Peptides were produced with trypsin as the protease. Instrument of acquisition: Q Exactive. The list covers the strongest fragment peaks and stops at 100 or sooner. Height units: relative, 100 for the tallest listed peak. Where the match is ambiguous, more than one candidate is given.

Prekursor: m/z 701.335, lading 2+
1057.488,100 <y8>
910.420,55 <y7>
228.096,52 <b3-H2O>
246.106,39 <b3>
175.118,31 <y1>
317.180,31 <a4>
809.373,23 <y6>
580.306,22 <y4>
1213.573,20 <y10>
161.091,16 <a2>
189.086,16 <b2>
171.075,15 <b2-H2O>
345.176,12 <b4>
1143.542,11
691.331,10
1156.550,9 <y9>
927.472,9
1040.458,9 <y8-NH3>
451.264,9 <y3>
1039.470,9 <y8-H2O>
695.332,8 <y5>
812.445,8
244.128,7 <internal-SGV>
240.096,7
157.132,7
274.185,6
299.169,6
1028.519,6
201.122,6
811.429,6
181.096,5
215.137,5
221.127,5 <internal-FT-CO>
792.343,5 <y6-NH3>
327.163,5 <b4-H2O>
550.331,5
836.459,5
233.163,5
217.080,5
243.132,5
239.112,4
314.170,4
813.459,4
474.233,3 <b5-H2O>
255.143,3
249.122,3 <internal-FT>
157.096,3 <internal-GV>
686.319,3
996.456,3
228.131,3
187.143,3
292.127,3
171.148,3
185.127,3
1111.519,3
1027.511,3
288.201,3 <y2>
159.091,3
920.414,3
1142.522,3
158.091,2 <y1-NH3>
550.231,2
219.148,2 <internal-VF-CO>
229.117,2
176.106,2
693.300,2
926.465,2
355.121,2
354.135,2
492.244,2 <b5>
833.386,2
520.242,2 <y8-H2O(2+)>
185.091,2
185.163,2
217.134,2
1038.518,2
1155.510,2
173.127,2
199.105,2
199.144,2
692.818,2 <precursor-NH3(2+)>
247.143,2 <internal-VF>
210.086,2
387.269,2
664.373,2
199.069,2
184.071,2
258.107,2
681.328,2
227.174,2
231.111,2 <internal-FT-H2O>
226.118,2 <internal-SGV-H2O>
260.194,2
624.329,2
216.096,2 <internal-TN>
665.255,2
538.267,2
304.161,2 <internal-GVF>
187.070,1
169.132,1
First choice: TSGVFTNDEYLR
Reliability: 0.99
Elemental formula: C61H92N16O22; Share of listed intensity explained: 71%; Stretches of unproven order: T1-S2